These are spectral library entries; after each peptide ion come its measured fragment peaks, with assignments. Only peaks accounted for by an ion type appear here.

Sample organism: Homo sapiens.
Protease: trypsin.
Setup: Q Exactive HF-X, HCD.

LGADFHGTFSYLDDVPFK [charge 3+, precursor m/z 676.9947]
143.117 25 a2
147.113 44 y1
171.112 27 b2
242.148 12 b3
294.178 11 y2
344.144 8 internal LDD
373.223 9 y3-18
391.179 8 b8-18^2
391.233 100 y3
490.303 24 y4
605.326 26 y5
641.299 7 b6
720.353 39 y6
799.367 8 b8
833.440 29 y7
946.434 8 b9
949.432 8 y17-18^2
958.451 15 y17^2
996.487 9 y8
1015.454 16 b10-18
1033.464 11 b10
1196.517 10 b11
1388.669 9 y12
Match confidence: 0.99

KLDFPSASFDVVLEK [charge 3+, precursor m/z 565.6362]
120.081 45 imm. F
129.102 100 y1-18
130.086 3 y1-17
147.113 8 y1
225.160 2 b2-17
242.185 12 b2
258.144 4 y2-18
276.154 6 y2
314.169 6 internal DVV
335.682 3 b6-18^2
350.133 4 internal SFD
389.239 11 y3
488.309 10 y4
504.279 11 b4
670.356 9 b6-18
688.364 6 b6
702.403 18 y6
718.350 3 y13-18^2
759.401 8 b7
828.416 4 b8-18
846.424 3 b8
849.471 6 y7
936.499 5 y8
1007.528 3 y9
Match confidence: 0.99

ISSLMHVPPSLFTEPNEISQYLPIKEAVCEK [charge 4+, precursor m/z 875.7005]
244.093 6 internal NE
261.159 6 internal LF
270.143 5 b3-18
341.145 29 internal EPN
379.164 15 y3
454.230 17 internal PNEI
478.231 5 y4
508.777 10 y9^2
516.270 8 b10-18^2
525.280 5 b10^2
549.269 7 y5
572.810 8 b11-18^2
638.388 6 internal PIKEAV
654.341 30 y17^3
669.338 18 b6
678.313 7 y6
696.871 8 b13-18^2
705.865 6 b13^2
740.409 8 a7
750.396 6 b7-18
754.389 21 y13^2
761.397 6 b14-18^2
768.406 69 b7
770.396 11 b14^2
788.409 6 y7-18
806.404 14 y7
810.926 14 y14^2
866.454 6 y15-18^2
871.440 8 parent-17^4
911.452 9 y24^3
919.473 7 y8
972.495 11 y17-17^2
981.005 100 y17^2
1016.546 59 y9
1031.544 16 b10-18
1036.528 14 y18-18^2
1037.016 11 y18-17^2
1045.528 14 y18^2
1049.544 22 b10
1096.054 13 y19^2
1096.555 21 y19^2+i
1129.620 19 y10
1144.600 8 b11-18
1162.635 29 b11
1169.580 9 y20^2
1292.680 11 y11
1309.682 7 b12
1310.676 9 b12+i
1366.679 7 y24^2
1420.723 6 y12
1507.785 19 y13
1539.767 8 b14
Match confidence: 0.99